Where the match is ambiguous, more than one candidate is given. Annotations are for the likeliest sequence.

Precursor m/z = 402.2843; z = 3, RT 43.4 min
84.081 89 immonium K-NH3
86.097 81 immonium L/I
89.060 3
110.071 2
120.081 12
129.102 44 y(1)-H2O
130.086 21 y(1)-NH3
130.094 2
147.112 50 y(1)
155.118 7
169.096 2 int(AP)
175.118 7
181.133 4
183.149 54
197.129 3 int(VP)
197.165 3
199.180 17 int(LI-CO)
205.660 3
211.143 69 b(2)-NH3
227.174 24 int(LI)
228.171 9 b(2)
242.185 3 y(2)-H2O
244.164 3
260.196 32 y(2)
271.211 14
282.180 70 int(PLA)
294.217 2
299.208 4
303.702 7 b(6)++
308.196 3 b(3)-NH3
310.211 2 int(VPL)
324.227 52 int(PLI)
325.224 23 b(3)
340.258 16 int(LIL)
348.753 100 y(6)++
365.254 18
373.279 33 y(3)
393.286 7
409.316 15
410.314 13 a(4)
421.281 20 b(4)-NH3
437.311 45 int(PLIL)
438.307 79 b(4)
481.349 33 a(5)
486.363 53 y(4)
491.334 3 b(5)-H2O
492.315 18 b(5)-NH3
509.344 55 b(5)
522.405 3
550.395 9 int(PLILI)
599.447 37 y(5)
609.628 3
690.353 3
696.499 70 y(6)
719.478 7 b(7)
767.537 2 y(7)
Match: KVPLAPLILIK (very high)
Formula: C60H109N13O12; Precursor error: -0.7 ppm; Explained intensity: 88%; Cleavages seen: 9 of 10; Protein match: Prolyl-tRNA synthetase (NEZAVI_LOCUS3256, A0A9P0H018); Taxon: Nezara viridula; Neutral mass: 1203.831 Da

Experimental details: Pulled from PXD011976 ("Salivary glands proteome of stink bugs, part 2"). The biological material was derived from Nezara viridula. Sample details: material: salivary glands; sex and stage: mature female; extract: soluble protein extract, trypsin digest. Protease used: trypsin. Data acquired on Q Exactive Plus.